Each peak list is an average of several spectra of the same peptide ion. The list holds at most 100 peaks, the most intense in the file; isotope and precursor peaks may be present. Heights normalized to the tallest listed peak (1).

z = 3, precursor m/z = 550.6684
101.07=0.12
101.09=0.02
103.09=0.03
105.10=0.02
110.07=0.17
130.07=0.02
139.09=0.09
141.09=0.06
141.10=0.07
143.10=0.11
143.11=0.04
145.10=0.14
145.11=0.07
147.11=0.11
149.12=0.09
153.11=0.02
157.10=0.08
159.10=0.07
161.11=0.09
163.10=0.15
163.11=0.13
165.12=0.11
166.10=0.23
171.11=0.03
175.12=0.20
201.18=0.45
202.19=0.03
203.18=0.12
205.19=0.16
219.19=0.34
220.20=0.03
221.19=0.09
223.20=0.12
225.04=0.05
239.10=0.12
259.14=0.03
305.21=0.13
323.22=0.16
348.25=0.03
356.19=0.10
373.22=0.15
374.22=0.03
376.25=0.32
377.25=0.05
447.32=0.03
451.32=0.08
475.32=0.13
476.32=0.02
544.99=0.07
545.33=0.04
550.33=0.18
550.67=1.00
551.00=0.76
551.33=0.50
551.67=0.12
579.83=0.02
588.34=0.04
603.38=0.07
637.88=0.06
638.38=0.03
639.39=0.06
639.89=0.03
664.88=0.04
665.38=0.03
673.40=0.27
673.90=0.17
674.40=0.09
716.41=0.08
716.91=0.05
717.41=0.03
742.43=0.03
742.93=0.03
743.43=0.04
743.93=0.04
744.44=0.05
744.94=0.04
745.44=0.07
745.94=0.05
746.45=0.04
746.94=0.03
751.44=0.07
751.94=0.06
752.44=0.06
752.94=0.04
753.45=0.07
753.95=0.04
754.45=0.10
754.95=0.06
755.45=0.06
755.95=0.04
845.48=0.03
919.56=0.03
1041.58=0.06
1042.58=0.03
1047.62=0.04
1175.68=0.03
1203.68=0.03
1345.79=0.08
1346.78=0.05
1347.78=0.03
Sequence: (itraq8)-AVQQNK(itraq8)PTR - 0.99
Formula: C57[13C]14H124N22[15N]2O20
Cleavages seen: 7 of 8
From protein: Large ribosomal subunit protein bL32 (rpmF, P0A7N4)
Residues: 2-10
Organism: Escherichia coli
Peak identities: imm(Q) = 101.07; y(1) = 175.12; y(2)-NH3 = 259.14; intact tag = 305.21; a(1) = 348.25; y(3)-NH3 = 356.19; y(3) = 373.22; y(3) isotope = 374.22; b(1) = 376.25; b(1) isotope = 377.25; a(2) = 447.32; b(2) = 475.32; b(2) isotope = 476.32; precursor-NH3(3+) = 544.99; precursor-NH3(3+) isotope = 545.33; precursor(3+) = 550.67; precursor(3+) isotope = 551.00; precursor(3+) 2nd isotope = 551.33; precursor(3+) 3rd isotope = 551.67; y(7)-NH3(2+) = 579.83; y(7)(2+) = 588.34; b(3) = 603.38; y(8)(2+) = 637.88; y(8)(2+) isotope = 638.38; b(6)(2+) = 639.39; b(6)(2+) isotope = 639.89; int. NK(itraq8)PT = 745.44; int. NK(itraq8)PT isotope = 746.45; b(5) = 845.48; y(5) = 919.56; y(6) = 1047.62; y(7) = 1175.68

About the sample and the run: Material from Escherichia coli was analysed. The fragmentation method was HCD.